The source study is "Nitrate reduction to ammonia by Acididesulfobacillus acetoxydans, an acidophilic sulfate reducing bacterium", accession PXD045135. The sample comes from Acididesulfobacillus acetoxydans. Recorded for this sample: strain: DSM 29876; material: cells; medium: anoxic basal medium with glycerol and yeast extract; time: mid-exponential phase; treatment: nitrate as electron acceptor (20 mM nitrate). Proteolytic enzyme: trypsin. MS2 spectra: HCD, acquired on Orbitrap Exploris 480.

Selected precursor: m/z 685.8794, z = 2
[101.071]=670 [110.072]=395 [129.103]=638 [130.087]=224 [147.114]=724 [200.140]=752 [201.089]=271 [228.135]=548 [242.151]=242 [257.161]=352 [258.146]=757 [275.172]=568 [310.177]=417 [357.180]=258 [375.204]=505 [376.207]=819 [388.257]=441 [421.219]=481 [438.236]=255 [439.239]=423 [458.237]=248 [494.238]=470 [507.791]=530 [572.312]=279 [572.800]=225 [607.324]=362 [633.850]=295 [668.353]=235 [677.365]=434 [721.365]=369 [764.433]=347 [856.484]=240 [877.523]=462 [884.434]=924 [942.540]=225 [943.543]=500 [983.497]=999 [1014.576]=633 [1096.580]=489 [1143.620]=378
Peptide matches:
1. NLEHLNYVIQK, probability 99%
Formula: C62H99N17O18
Error: +6.4 ppm
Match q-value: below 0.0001
Taxon: Acididesulfobacillus acetoxydans
Precursor neutral mass: 1369.744 Da
Order taken from the database: N1-L2
Identified fragments:
imm. Q 101.071
imm. H 110.072
y(1)-H2O 129.103
y(1)-NH3 130.087
y(1) 147.114
a(2) 200.140
b(2) 228.135
int(IQ) 242.151
y(2)-H2O 257.161
y(2)-NH3 258.146
y(2) 275.172
b(3) 357.180
y(3) 388.257
b(4) 494.238
y(8)++ 507.791
y(9)++ 572.312
b(5) 607.324
precursor-NH3++ 677.365
b(6) 721.365
y(6) 764.433
y(7) 877.523
b(7) 884.434
b(8) 983.497
y(8) 1014.576
b(9) 1096.580
y(9) 1143.620